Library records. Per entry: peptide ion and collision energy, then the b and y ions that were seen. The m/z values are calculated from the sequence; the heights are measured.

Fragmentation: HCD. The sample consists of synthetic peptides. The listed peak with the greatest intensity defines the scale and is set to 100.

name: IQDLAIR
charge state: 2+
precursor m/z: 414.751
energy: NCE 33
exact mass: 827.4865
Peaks
175.119 | 44% = y1
236.666 | 1% = y4++
242.150 | 10% = b2
288.203 | 12% = y2
294.179 | 4% = y5++
357.177 | 10% = b3
359.240 | 23% = y3
470.261 | 1% = b4
472.324 | 68% = y4
541.298 | 1% = b5
587.351 | 100% = y5
715.410 | 66% = y6

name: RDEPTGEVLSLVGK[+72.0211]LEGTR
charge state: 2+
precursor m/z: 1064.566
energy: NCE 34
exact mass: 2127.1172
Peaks
175.119 | 61% = y1
272.135 | 71% = b2
333.188 | 78% = y3
401.178 | 100% = b3
462.231 | 13% = y4
575.315 | 9% = y5
599.278 | 6% = b5
777.412 | 5% = b14++
785.342 | 29% = b7
832.452 | 20% = y7
884.411 | 12% = b8
931.521 | 12% = y8
997.495 | 14% = b9
1044.605 | 7% = y9
1084.527 | 13% = b10
1131.637 | 25% = y10
1197.611 | 18% = b11
1244.721 | 18% = y11
1296.679 | 31% = b12
1343.789 | 34% = y12
1353.701 | 16% = b13
1529.853 | 12% = y14
1553.817 | 15% = b14
1666.901 | 10% = b15
1727.954 | 61% = y16
1795.944 | 34% = b16
1856.996 | 27% = y17
1972.023 | 11% = y18

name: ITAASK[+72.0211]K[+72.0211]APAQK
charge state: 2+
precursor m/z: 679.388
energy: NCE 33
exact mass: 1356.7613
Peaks
147.113 | 9% = y1
215.139 | 17% = b2
275.171 | 10% = y2
286.176 | 8% = b3
346.208 | 8% = y3
357.213 | 4% = b4
443.261 | 100% = y4
457.769 | 6% = y7++
458.261 | 1% = b8++
501.285 | 5% = y8++
514.298 | 39% = y5
536.803 | 2% = y9++
542.306 | 1% = b10++
572.322 | 3% = y10++
644.361 | 2% = b6
714.414 | 37% = y6
844.477 | 1% = b7
914.531 | 17% = y7
915.515 | 7% = b8
1001.563 | 45% = y8
1072.600 | 26% = y9
1143.637 | 31% = y10
1244.684 | 9% = y11

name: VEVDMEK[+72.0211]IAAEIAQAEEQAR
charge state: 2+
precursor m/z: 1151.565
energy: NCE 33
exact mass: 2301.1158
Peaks
175.119 | 9% = y1
229.118 | 20% = b2
246.156 | 2% = y2
328.187 | 5% = b3
374.215 | 9% = y3
443.214 | 5% = b4
503.257 | 11% = y4
574.254 | 5% = b5
632.300 | 10% = y5
703.337 | 14% = y6
831.396 | 17% = y7
902.433 | 44% = y8
903.413 | 20% = b7
1015.517 | 30% = y9
1016.497 | 12% = b8
1087.534 | 2% = b9
1144.559 | 32% = y10
1158.571 | 2% = b10
1215.596 | 54% = y11
1286.634 | 100% = y12
1287.614 | 57% = b11
1399.718 | 43% = y13
1400.698 | 27% = b12
1599.834 | 17% = y14
1728.876 | 8% = y15
1859.917 | 2% = y16
1974.944 | 1% = y17

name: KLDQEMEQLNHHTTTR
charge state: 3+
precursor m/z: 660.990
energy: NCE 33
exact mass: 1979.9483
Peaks
175.119 | 47% = y1
242.186 | 11% = b2
276.167 | 8% = y2
308.164 | 15% = y5++
357.213 | 18% = b3
376.694 | 23% = y6++
377.214 | 16% = y3
433.715 | 7% = y7++
478.262 | 64% = y4
490.257 | 6% = y8++
554.286 | 8% = y9++
614.314 | 8% = b5
615.321 | 100% = y5
618.808 | 9% = y10++
684.328 | 36% = y11++
745.355 | 8% = b6
748.849 | 21% = y12++
752.380 | 47% = y6
812.878 | 23% = y13++
866.423 | 56% = y7
870.392 | 48% = y14++
874.398 | 15% = b7
926.934 | 47% = y15++
979.507 | 24% = y8
1002.456 | 16% = b8
1107.565 | 23% = y9
1115.540 | 10% = b9
1229.583 | 13% = b10
1236.608 | 13% = y10
1366.642 | 9% = b11
1367.648 | 14% = y11

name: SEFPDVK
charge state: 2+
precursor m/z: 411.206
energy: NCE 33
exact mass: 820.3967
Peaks
147.113 | 66% = y1
217.082 | 79% = b2
229.634 | 9% = y4++
246.181 | 100% = y2
361.208 | 14% = y3
458.261 | 67% = y4
605.329 | 49% = y5

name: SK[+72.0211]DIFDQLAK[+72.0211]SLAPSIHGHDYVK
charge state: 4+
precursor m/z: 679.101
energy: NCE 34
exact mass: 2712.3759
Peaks
147.113 | 25% = y1
246.181 | 8% = y2
288.155 | 38% = b2
332.171 | 3% = b5++
389.685 | 8% = b6++
403.182 | 50% = b3
409.245 | 14% = y3
428.209 | 7% = y7++
446.238 | 8% = y12+++
453.714 | 3% = b7++
475.249 | 12% = y13+++
484.751 | 4% = y8++
516.266 | 44% = b4
524.271 | 5% = y4
528.267 | 3% = y9++
541.954 | 6% = y14+++
576.793 | 85% = y10++
612.312 | 39% = y11++
661.330 | 6% = y5
663.335 | 22% = b5
668.854 | 9% = y12++
712.370 | 44% = y13++
718.352 | 30% = y6
778.362 | 15% = b6
812.428 | 26% = y14++
847.947 | 18% = y15++
855.411 | 27% = y7
906.420 | 41% = b7
968.495 | 6% = y8
1019.504 | 11% = b8
1055.527 | 16% = y9
1090.542 | 10% = b9
1152.580 | 100% = y10
1223.617 | 24% = y11
1336.701 | 6% = y12
1423.733 | 12% = y13

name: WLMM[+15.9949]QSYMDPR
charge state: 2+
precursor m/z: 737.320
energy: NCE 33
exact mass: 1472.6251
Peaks
175.119 | 13% = y1
272.172 | 100% = y2
300.171 | 9% = b2
431.211 | 3% = b3
578.247 | 2% = b4
768.334 | 5% = y6
896.393 | 4% = y7
1043.428 | 4% = y8
1174.469 | 5% = y9

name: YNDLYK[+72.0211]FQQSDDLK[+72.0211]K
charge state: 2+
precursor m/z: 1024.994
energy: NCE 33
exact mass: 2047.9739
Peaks
147.113 | 48% = y1
278.114 | 23% = b2
347.229 | 55% = y2
393.140 | 100% = b3
777.399 | 27% = y6
1016.472 | 56% = b7
1180.584 | 44% = y9
1380.701 | 45% = y10

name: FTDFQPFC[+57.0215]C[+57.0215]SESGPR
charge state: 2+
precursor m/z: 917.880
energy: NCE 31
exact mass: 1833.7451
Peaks
175.119 | 5% = y1
249.123 | 7% = b2
272.172 | 5% = y2
329.193 | 7% = y3
364.150 | 44% = b3
416.225 | 11% = y4
476.684 | 1% = y8++
511.219 | 6% = b4
545.268 | 4% = y5
550.218 | 1% = y9++
598.745 | 12% = y10++
632.300 | 5% = y6
639.277 | 6% = b5
736.330 | 1% = b6
792.331 | 6% = y7
952.361 | 13% = y8
1099.430 | 7% = y9
1196.482 | 100% = y10
1324.541 | 8% = y11
1471.609 | 2% = y12
1586.636 | 1% = y13

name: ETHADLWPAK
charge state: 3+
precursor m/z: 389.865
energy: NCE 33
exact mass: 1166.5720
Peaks
147.113 | 100% = y1
158.105 | 13% = y3++
218.150 | 58% = y2
315.203 | 94% = y3
368.156 | 8% = b3
439.194 | 6% = b4
501.282 | 6% = y4
554.221 | 32% = b5
667.305 | 9% = b6